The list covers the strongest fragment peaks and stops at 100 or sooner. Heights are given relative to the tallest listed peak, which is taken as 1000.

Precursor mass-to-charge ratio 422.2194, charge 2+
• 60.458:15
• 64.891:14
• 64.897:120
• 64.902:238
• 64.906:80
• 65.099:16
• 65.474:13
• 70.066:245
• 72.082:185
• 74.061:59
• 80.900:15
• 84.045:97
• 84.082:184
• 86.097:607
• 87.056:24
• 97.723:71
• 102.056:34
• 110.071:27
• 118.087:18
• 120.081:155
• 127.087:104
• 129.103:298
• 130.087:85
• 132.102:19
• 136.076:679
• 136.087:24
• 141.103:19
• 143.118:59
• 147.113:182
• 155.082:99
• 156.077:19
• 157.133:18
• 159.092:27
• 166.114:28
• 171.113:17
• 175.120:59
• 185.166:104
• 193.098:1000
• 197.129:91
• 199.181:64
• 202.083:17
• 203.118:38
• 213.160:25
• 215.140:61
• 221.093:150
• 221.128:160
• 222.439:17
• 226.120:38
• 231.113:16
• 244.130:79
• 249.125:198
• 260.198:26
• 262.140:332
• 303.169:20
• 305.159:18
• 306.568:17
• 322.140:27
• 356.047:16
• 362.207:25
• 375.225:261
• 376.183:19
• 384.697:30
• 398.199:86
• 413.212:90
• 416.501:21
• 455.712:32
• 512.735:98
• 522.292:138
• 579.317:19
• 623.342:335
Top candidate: GYTFIDK (98%)
Formula: C40H58N8O12; Monoisotopic mass: 842.4174 Da; Precursor mass error: +8.1 ppm; Explained intensity: 67%; Backbone bonds with an ion: 5 of 6; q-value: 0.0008; Observed mass: 842.424 Da; Residues whose order the peaks leave open: G1-Y2
Peak labels: 193.10 a2+ | 136.08 imm. Y | 86.10 imm. L/I | 623.34 y5+ | 262.14 y2+ | 129.10 y1-H2O+ | 375.23 y3+ | 249.13 int. TF | 84.08 imm. K-NH3 | 147.11 y1+ | 221.13 int. TF-CO | 120.08 imm. F | 221.09 b2+ | 522.29 y4+ | 413.21 precursor-H2O++ | 130.09 y1-NH3+ | 244.13 y2-H2O+ | 74.06 imm. T | 384.70 y6-H2O++ | 322.14 b3+ | 362.21 int. TFI | 303.17 y5-H2O++ | 231.11 int. TF-H2O

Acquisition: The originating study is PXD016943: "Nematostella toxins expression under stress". Sample from Nematostella vectensis. Sample details: material: whole polyps (3 females pooled); strain: North Carolina population; treatment: control (20 °C, normal conditions). Proteins were cut into peptides with trypsin. The mass spectrometer used was Q Exactive, with HCD as the fragmentation method.